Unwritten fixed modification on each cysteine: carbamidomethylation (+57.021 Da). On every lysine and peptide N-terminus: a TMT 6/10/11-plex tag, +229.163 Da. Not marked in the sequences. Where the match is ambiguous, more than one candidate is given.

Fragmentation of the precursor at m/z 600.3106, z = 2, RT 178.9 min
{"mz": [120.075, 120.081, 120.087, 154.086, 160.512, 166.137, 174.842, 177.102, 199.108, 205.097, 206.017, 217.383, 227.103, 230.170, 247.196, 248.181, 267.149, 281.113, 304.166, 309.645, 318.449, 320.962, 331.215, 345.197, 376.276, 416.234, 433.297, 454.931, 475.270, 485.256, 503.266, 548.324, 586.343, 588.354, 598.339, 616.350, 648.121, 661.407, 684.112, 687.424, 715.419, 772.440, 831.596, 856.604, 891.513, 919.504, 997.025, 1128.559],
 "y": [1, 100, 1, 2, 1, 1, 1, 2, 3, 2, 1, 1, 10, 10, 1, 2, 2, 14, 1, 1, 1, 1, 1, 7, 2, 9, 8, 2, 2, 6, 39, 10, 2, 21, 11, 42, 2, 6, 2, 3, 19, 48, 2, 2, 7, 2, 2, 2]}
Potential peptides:
1) DASIVGFFD 0.99
Mods: only the fixed ones
Elemental formula: C53[13C]4H83N10[15N]O17
Calculated monoisotopic mass: 1198.6073 Da
Precursor mass error: -0.5 ppm
Share of listed intensity explained: 82%
Backbone bonds with an ion: 7 of 8
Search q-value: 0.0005
From protein: Protein disulfide-isomerase A3 (PDIA3, P30101)
Position in protein: 153-161
Taxon: Homo sapiens
Observed mass: 1198.607 Da
Termini: one end was not made by the enzyme
Order not fixed by the main ion series: F8-D9
Ion assignments: 120.081 -> imm F, 177.102 -> internal GF-CO, 205.097 -> internal GF, 230.170 -> intact tag, 281.113 -> y2, 304.166 -> internal VGF, 345.197 -> b1, 416.234 -> b2, 475.270 -> a3, 485.256 -> b3-H2O, 503.266 -> b3, 588.354 -> a4, 598.339 -> b4-H2O, 616.350 -> b4, 687.424 -> a5, 715.419 -> b5, 772.440 -> b6, 891.513 -> a7, 919.504 -> b7

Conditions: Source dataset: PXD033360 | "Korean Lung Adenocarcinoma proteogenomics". The sample derives from Homo sapiens. Conditions of this sample: material: lung tissue; clinical group: never-smoker lung adenocarcinoma without EGFR or ALK alteration; extract: tryptic peptides, high-pH reversed-phase fraction, global proteome; fraction: 12. The peptides result from digestion with trypsin. Spectra were acquired by HCD fragmentation; the instrument was Q Exactive.